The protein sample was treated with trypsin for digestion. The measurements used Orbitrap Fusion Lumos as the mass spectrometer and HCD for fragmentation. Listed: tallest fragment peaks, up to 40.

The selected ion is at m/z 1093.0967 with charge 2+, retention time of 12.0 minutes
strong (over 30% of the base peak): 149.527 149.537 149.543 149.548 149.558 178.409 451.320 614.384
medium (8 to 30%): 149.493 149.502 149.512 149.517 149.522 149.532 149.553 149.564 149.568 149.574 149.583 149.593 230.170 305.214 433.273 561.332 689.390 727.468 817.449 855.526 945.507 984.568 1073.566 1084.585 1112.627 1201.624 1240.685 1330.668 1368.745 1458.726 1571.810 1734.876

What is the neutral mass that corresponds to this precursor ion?
Neutral mass = 2 × (m/z − 1.00728) = 2184.179 Da.

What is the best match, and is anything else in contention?
[+304.2071]-QQQQQQQEQLYK[+304.2071] - 99%

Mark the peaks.
451.320 y1, 614.384 y2, 1084.585 p-NH3++, 433.273 b1, 1458.726 b9, 945.507 b5, 817.449 b4, 1073.566 b6, 689.390 b3, 1330.668 b8, 561.332 b2, 1112.627 y6, 1571.810 b10, 727.468 y3, 984.568 y5, 855.526 y4, 1201.624 b7, 1734.876 b11, 305.214 tag ion, 1240.685 y7, 1368.745 y8